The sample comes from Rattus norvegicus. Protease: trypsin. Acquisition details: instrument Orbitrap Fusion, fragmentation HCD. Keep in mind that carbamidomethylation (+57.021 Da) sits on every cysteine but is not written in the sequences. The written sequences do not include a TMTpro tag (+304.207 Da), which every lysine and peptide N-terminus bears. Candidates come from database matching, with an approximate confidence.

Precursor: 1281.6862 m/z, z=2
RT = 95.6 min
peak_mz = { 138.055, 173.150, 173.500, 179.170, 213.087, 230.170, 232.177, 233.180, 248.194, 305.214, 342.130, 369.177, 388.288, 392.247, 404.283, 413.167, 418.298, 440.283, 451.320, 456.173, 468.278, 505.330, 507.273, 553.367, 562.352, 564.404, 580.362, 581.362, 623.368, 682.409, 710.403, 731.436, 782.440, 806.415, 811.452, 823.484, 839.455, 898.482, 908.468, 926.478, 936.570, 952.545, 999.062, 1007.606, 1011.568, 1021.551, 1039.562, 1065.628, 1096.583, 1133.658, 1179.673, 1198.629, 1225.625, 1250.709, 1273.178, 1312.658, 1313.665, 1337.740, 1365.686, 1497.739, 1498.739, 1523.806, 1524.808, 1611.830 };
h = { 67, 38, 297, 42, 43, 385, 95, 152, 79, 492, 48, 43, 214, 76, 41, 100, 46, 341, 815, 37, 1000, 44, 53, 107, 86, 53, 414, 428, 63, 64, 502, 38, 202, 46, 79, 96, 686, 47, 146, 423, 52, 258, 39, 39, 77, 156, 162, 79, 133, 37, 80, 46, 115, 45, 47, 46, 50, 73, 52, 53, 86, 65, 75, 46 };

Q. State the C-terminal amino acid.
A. Lysine, symbol K.

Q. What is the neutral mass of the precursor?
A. The m/z less the proton mass (1.00728), all multiplied by 2, is 2561.358 Da.

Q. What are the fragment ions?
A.
- 451.320: y1
- 580.362: y2
- 782.440: y4
- 952.545: y6
- 1065.628: y7
- 1179.673: y8
- 1250.709: y9
- 1337.740: y10
- 1523.806: y12
- 468.278: b1
- 581.362: b2
- 710.403: b3
- 926.478: b5
- 1039.562: b6
- 1096.583: b7
- 1225.625: b8
- 1312.658: b9
- 1497.739: b11
- 562.352: y2-H2O
- 908.468: b5-H2O
- 1021.551: b6-H2O
- 1365.686: b10-H2O
- 440.283: a1
- 553.367: a2
- 682.409: a3
- 898.482: a5
- 1011.568: a6
- 1273.178: p-NH3^2+
- 305.214: cleaved tag
- 1313.665: b9 13C
- 1498.739: b11 13C
- 1524.808: y12 13C

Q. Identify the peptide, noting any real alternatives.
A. YIEESIGESANLLGAMEK (0.99)

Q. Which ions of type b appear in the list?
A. b1, b2, b3, b5, b6, b7, b8, b9 and b11.

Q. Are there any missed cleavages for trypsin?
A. Missed sites: 0.

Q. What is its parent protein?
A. Vesicular glutamate transporter 2 (Slc17a6, Q9JI12), residues 281 to 298.